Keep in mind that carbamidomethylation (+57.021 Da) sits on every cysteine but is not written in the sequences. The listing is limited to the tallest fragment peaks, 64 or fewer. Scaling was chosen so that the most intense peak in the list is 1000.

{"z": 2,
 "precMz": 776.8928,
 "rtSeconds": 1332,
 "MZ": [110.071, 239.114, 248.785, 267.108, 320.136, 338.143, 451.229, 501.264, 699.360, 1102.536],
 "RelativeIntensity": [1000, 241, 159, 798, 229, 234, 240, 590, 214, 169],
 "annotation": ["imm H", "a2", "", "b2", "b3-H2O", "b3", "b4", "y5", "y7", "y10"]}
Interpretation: HEAIFQQPTPGAEK
Probability correct: 0.90
Elemental formula: C69H105N19O22 | Mass error: +1.9 ppm | Share of listed intensity explained: 96% | Backbone bonds with an ion: 5 of 13 | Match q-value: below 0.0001 | Precursor neutral mass: 1551.771 Da | Residues the ladder does not order: H1-E2, F5-Q7, P8-T9, P10-K14

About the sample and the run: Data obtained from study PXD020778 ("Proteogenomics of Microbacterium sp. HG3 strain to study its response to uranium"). Material from Microbacterium sp. was analysed. The sample: strain: HG3. Enzyme used for proteolysis: trypsin. What were the spectra measured on? Q Exactive HF.